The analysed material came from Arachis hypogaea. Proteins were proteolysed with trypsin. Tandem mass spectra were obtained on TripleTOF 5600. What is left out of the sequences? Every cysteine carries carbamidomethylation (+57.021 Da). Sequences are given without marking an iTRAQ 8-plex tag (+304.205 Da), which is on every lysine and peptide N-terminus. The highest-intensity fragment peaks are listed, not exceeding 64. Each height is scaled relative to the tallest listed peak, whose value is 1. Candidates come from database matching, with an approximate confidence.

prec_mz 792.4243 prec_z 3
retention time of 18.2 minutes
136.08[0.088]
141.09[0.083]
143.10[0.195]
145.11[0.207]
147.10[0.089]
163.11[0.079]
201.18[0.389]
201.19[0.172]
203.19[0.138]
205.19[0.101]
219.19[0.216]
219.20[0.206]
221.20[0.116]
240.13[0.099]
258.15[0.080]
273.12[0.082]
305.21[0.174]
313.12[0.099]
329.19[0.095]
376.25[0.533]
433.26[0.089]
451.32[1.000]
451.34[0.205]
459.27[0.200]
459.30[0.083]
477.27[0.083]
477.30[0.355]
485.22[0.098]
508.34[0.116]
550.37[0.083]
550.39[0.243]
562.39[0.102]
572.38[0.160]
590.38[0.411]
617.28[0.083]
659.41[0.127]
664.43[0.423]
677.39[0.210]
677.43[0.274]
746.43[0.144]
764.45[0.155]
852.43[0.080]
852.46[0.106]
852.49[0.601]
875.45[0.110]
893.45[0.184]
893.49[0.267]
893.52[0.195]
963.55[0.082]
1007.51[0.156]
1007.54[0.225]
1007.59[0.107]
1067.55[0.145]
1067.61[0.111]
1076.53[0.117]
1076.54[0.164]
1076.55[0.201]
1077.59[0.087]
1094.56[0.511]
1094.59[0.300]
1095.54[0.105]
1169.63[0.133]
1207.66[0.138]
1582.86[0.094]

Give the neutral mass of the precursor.
From (m/z − 1.00728) × 3 we get 2374.251 Da.

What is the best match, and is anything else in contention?
ATLSSENSLTSQGMNVK
Match confidence: 0.99

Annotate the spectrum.
mz,ion
451.32,y_1 +K
550.39,y_2 +V
664.43,y_3 +N
852.49,y_5 +GM
893.45,y_14^2
376.25,b_1 +A
477.30,b_2 +T
590.38,b_3 +L
764.45,b_5 +SS
893.49,b_6 +E
1007.54,b_7 +N
1094.56,b_8 +S
1207.66,b_9 +L
572.38,b_3-H2O
659.41,b_4-H2O
746.43,b_5-H2O
1076.55,b_8-H2O
562.39,a_3
273.12,int SQG

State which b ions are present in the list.
b1, b2, b3, b5, b6, b7, b8 and b9.

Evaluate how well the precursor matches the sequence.
We calculate m/z 792.4281, so the error is -4.7 ppm.

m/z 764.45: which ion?
The peak at m/z 764.45 is the ion b_5, which here means the first 5 residues (ATLSS), charge 1+.